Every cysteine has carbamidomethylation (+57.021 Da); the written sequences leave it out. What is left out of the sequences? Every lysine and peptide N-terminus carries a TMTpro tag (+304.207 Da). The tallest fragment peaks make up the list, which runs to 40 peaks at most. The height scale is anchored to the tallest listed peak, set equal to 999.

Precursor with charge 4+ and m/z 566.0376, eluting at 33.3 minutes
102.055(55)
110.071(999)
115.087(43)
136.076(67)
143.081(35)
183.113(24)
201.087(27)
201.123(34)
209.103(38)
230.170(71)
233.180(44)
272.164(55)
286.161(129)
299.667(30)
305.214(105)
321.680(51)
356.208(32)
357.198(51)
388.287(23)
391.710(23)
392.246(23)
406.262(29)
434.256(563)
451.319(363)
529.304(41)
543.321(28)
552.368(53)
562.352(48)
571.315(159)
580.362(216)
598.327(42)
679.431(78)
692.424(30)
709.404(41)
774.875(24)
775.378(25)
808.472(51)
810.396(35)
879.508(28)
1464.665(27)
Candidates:
* EHAASLCRCYEEK (99%)
Molecular formula: C83[13C]14H155N23[15N]4O30S2
Calculated mass: 2260.1226 Da
Protein's organism: Homo sapiens
Observed mass: 2260.121 Da
Annotated peaks: 451.32 y1 | 580.36 y2 | 709.40 y3 | 774.88 y9^2 | 810.40 y10^2 | 434.26 b1 | 571.32 b2 | 286.16 b2^2 | 321.68 b3^2 | 357.20 b4^2 | 562.35 y2-18 | 391.71 b5-18^2 | 406.26 a1 | 543.32 a2 | 115.09 AA-28 internal | 143.08 AA internal | 183.11 SL-18 internal | 201.12 SL internal | 209.10 HA internal | 102.06 immonium E | 110.07 immonium H | 136.08 immonium Y | 305.21 whole tag | 775.38 y9^2 M+1

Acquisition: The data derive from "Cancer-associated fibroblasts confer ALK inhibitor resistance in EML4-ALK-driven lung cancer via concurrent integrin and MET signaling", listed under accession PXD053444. The sample under study is from Homo sapiens. Conditions of this sample: run type: fraction series; extract: whole proteome (no phospho-enrichment); tmt channels: vehicle (DMSO) or ALK inhibitor (AL1), monoculture or coculture with fibroblasts, 4 replicates each; fraction: 11. enzyme=trypsin. The spectra come from Q Exactive, and fragmentation was by HCD.